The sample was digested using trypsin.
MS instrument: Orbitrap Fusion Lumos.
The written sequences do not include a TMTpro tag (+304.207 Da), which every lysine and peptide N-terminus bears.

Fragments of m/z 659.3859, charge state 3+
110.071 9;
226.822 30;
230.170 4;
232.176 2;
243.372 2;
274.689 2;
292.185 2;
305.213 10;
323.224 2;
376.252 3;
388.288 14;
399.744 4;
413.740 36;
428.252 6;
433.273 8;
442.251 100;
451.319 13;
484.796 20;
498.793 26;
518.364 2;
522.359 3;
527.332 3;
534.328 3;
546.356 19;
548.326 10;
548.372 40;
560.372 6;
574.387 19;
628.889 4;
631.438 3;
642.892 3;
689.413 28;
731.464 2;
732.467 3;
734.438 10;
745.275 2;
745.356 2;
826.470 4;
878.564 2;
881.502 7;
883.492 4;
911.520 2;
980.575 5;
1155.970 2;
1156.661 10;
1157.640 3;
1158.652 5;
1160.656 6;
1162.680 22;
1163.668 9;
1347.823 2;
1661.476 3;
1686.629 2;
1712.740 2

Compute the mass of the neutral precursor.
The expression (m/z − 1.00728) × 3 evaluates to 1975.136 Da.

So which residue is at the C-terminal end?
K = lysine.

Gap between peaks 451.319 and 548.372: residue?
It works out to 97.053, which fits proline (P) (residue mass 97.053).

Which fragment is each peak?
y1+ = 451.32; y2+ = 548.37; y2++ = 274.69; y4+ = 734.44; y5+ = 881.50; y6+ = 980.58; b1+ = 376.25; b3+ = 560.37; b4+ = 689.41; b5+ = 826.47; b5++ = 413.74; b6+ = 883.49; b6++ = 442.25; b7++ = 498.79; b8++ = 548.33; H immonium = 110.07; whole tag = 305.21

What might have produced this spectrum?
ALAEHGIVFGEPK
Est. probability: 0.99